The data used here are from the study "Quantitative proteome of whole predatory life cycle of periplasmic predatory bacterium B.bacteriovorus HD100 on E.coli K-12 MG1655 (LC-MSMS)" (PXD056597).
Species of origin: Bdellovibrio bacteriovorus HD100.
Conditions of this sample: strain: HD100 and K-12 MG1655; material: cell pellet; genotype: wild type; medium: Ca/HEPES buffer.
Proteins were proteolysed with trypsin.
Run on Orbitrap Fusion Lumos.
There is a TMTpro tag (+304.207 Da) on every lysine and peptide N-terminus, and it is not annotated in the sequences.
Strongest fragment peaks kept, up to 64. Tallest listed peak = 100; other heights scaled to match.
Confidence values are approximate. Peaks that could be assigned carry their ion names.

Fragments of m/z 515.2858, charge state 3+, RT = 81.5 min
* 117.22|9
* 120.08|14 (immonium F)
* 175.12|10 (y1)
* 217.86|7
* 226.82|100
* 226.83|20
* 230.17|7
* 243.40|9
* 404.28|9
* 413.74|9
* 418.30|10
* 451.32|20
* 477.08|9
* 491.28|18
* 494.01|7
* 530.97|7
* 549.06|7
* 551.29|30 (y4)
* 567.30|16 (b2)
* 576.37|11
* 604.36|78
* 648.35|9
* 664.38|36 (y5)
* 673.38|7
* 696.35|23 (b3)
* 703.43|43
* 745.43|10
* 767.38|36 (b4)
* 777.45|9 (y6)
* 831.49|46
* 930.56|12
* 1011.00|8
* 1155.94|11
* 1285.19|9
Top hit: FDEAIINYVR
Match confidence: 99%
Modifications: only the fixed ones
Molecular formula: C65[13C]7H111N15[15N]2O20
Theoretical neutral mass: 1542.8367 Da
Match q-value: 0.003
Organism: Bdellovibrio bacteriovorus
Neutral mass: 1542.836 Da
Residues whose order the peaks leave open: F1-D2, N7-V9